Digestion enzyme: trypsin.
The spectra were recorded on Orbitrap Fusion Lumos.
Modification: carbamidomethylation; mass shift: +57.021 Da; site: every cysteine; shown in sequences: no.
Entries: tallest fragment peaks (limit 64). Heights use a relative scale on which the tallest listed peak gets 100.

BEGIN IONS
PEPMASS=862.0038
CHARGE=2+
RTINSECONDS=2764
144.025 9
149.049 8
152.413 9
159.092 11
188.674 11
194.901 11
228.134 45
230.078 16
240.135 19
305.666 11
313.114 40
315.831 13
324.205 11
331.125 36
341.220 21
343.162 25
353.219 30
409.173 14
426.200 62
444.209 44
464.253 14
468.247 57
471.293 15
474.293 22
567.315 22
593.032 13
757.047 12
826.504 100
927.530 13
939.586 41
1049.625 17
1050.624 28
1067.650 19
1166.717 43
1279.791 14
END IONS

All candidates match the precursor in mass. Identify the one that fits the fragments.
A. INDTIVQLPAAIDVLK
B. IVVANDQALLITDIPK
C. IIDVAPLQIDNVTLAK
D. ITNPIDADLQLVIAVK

A
Matched b and y ions by option: 9 for A, 0 for B, 0 for C and 0 for D.

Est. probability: 99%
Annotation: 228.134 (b2+), 230.078 (internal ND), 240.135 (internal PAA), 313.114 (internal NDT-H2O), 331.125 (internal NDT), 341.220 (internal IVQ), 343.162 (b3+), 353.219 (internal LPAA), 426.200 (b4-H2O+), 444.209 (b4+), 468.247 (internal PAAID), 474.293 (y4+), 567.315 (internal PAAIDV), 826.504 (y8+), 939.586 (y9+), 1050.624 (y10-NH3+), 1067.650 (y10+), 1166.717 (y11+), 1279.791 (y12+)